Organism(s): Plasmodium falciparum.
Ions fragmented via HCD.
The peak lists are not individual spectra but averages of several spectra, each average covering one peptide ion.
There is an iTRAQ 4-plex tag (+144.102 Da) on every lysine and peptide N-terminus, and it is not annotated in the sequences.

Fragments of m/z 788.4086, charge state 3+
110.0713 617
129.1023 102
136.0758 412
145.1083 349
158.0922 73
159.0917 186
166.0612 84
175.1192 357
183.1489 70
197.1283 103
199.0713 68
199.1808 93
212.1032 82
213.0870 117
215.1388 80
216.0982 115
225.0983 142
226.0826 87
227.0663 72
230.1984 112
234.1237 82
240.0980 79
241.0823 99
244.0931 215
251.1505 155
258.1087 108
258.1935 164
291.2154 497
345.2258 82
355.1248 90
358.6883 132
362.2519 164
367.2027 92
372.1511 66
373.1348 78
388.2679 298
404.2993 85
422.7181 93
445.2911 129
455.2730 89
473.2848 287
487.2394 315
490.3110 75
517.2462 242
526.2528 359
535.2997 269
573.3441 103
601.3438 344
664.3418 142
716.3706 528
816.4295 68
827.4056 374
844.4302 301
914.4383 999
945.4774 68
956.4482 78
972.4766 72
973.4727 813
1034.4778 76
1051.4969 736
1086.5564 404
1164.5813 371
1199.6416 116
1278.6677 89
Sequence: ISQQDQELIIHSYENFVR
Confidence: very strong, 99%
Modified residues: only the fixed ones
Formula: C102[13C]3H163N28[15N]O33
Explained intensity: 76%
Peak annotations:
ion	m/z
y1	175.1192
y4	535.2997
y5	664.3418
y6	827.4056
y7	914.4383
y8	1051.4969
y8^2	526.2528
y9	1164.5813
b1	258.1935
b2	345.2258
b3	473.2848
b4	601.3438
b5	716.3706
b6	844.4302
b7	973.4727
b8	1086.5564
b9	1199.6416
y1-NH3	158.0922
y8-NH3	1034.4778
y8-H2O^2	517.2462
b3-H2O	455.2730
b7-NH3	956.4482
a1	230.1984
a3	445.2911
a4	573.3441
a6	816.4295
a7	945.4774
internal-SQ	216.0982
internal-HS	225.0983
internal-QE-H2O	240.0980
internal-QD	244.0931
internal-IH	251.1505
internal-QE	258.1087
internal-DQE-H2O	355.1248
internal-QQD	372.1511
internal-DQE	373.1348
H immonium	110.0713
Y immonium	136.0758
cleaved tag	145.1083